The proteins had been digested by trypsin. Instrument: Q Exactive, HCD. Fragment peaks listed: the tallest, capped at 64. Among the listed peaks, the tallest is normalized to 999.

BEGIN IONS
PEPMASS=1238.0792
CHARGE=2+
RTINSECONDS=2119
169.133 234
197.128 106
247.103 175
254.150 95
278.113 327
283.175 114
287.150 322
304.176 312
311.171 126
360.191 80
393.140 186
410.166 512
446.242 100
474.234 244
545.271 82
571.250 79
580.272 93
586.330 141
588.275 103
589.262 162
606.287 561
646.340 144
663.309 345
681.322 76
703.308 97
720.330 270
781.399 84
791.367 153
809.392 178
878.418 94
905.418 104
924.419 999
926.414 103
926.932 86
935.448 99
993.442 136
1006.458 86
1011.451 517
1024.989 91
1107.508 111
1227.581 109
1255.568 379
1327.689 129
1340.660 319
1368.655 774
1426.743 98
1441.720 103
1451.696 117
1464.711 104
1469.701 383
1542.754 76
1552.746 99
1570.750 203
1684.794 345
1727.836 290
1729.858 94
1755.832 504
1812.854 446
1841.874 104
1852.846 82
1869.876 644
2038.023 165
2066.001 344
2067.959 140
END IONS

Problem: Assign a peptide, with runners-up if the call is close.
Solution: FRPSSAYDSPFLTTNAGGPVYNN [99%]

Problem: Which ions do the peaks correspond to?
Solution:
ion	m/z
PV-28 internal	169.13
PV internal	197.13
y2	247.10
GPV internal	254.15
YN internal	278.11
b2-17	287.15
b2	304.18
GGPV internal	311.17
PVY internal	360.19
y3-17	393.14
y3	410.17
PVYN internal	474.23
y5-17	589.26
y5	606.29
y6	663.31
y7-17	703.31
y7	720.33
a7	781.40
y8	791.37
b7	809.39
b16^2	878.42
y9	905.42
b8	924.42
b18-17^2	926.93
b18^2	935.45
b9-18	993.44
y10	1006.46
b9	1011.45
b20-17^2	1024.99
y11	1107.51
a11	1227.58
b11	1255.57
a12	1340.66
b12	1368.66
b13-18	1451.70
y14	1464.71
b13	1469.70
a14	1542.75
b14-18	1552.75
b14	1570.75
b15	1684.79
a16	1727.84
b16	1755.83
b17	1812.85
a18	1841.87
b18-17	1852.85
b18	1869.88
b20	2066.00

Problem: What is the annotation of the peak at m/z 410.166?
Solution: m/z 410.166 = y3; the last 3 residues (YNN), charge 1+.